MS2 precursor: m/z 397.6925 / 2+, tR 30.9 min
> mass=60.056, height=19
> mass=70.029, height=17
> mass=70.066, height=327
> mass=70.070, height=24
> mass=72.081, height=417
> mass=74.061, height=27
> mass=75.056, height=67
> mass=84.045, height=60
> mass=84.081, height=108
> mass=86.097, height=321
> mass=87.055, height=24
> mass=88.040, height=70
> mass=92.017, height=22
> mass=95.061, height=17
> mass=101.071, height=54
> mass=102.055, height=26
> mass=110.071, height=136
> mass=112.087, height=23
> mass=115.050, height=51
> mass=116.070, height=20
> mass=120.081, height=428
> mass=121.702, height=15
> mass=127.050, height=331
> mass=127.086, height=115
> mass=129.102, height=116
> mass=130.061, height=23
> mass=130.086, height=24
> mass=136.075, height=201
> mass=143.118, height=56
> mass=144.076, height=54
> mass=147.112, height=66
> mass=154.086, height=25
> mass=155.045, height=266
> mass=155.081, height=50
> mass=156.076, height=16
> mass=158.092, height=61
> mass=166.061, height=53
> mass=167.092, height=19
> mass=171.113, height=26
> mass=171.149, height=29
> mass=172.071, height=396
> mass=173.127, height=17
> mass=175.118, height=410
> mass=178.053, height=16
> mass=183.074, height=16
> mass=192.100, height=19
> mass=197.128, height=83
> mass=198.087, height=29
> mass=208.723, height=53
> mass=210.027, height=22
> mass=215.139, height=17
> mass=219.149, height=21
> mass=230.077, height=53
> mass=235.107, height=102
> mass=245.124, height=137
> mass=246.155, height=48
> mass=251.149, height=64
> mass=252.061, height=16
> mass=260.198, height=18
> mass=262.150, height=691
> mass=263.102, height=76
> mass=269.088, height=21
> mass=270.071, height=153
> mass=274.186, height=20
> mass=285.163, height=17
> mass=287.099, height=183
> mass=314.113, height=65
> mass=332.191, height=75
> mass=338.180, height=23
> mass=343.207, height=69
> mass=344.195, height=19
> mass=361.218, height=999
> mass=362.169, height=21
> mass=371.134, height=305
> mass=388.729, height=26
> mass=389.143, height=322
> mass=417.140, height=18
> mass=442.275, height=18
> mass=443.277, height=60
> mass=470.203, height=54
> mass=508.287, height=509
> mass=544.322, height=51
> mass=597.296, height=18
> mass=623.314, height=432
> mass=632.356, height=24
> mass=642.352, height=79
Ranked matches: {"GNDFVSR": "99%"}
Calculated mass: 793.3719 Da
Precursor mass error: -1.8 ppm
Intensity explained: 58%
Cleavages seen: 5 of 6
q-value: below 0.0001
From protein: Phenazine biosynthesis PhzC/PhzF protein (RAM_43660, A0A9R0UDK7)
Residues: 172-178
Measured neutral mass: 793.370 Da
Stretches of unproven order: G1-N2
Peak annotations: 72.081 imm. V; 87.055 imm. N; 88.040 imm. D; 112.087 imm. R-NH3; 120.081 imm. F; 144.076 a2; 155.045 b2-NH3; 158.092 y1-NH3; 172.071 b2; 175.118 y1; 230.077 internal ND; 235.107 internal DF-CO; 245.124 y2-NH3; 262.150 y2; 263.102 internal DF; 269.088 b3-H2O; 270.071 b3-NH3; 287.099 b3; 343.207 y3-H2O; 344.195 y3-NH3; 361.218 y3; 362.169 internal DFV; 417.140 b4-NH3; 508.287 y4; 623.314 y5

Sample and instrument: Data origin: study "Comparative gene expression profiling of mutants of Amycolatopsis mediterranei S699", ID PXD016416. Derived from Amycolatopsis mediterranei S699. Sample details: material: cells. Digested with trypsin. The instrument used was Q Exactive.